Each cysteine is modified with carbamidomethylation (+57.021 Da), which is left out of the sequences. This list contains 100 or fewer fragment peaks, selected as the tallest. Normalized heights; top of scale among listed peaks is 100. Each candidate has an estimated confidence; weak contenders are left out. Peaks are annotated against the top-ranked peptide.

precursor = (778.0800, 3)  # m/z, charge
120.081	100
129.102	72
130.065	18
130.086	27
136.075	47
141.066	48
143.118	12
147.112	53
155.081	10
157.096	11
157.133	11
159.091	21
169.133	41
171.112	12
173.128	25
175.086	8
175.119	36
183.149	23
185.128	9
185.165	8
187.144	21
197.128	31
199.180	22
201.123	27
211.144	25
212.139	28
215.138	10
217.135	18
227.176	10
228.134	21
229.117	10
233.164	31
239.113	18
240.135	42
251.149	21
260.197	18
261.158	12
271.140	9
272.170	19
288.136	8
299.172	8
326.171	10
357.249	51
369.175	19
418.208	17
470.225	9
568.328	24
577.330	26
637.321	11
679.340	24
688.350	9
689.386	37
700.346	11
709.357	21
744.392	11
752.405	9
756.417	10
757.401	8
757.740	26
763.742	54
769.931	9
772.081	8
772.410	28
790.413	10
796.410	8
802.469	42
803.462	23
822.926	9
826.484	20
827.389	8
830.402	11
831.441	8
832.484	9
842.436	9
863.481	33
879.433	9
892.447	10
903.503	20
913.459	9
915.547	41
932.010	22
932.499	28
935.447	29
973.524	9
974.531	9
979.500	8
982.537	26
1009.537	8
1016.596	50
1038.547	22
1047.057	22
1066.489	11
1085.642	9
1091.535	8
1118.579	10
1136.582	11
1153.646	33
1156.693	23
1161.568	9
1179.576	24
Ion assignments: 147.112 [y(1)+ +K]; 260.197 [y(2)+ +L]; 357.249 [y(3)+ +P]; 689.386 [y(7)+]; 802.469 [y(8)+ +L]; 915.547 [y(9)+ +I]; 1016.596 [y(10)+ +T]; 1153.646 [y(11)+ +H]; 577.330 [y(11)++]; 863.481 [y(16)++]; 932.010 [y(17)++ +H]; 982.537 [y(18)++ +T]; 1047.057 [y(19)++ +E]; 141.066 [b(1)+ +(carb)-P]; 240.135 [b(2)+ +V]; 369.175 [b(3)+ +E]; 470.225 [b(4)+ +T]; 935.447 [b(8)+]; 1066.489 [b(9)+ +M]; 1179.576 [b(10)+ +L]; 709.357 [b(12)++ +HT]; 129.102 [y(1)-H2O+]; 130.086 [y(1)-NH3+]; 568.328 [y(11)-H2O++]; 973.524 [y(18)-H2O++]; 1038.547 [y(19)-NH3++]; 1161.568 [b(10)-H2O+]; 700.346 [b(12)-H2O++]; 979.500 [b(18)-H2O++]; 212.139 [a(2)+]; 772.081 [precursor-H2O+++]; 772.410 [precursor-NH3+++]
Assignment: (carb)-PVETHSLQMLHTILSTGSPLK - firm
Elemental formula: C102H170N28O32S
Calculated mass: 2331.2257 Da
Matched intensity: 43%
Source protein: Acetoacetyl-CoA synthetase (AACS, Q86V21)
Position in protein: 395-415
Observed mass: 2331.218 Da
Stretches of unproven order: S6-Q8, S15-S18

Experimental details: The sample was taken from Homo sapiens. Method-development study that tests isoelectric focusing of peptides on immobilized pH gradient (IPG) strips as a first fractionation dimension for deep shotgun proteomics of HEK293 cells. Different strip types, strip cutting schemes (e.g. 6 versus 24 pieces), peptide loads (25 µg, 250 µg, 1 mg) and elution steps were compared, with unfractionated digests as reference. Sample details: run type: fraction series; strain: HEK293; material: cells; dose: 1 mg peptide; fraction: 04. Enzyme: trypsin. Fragmentation: HCD.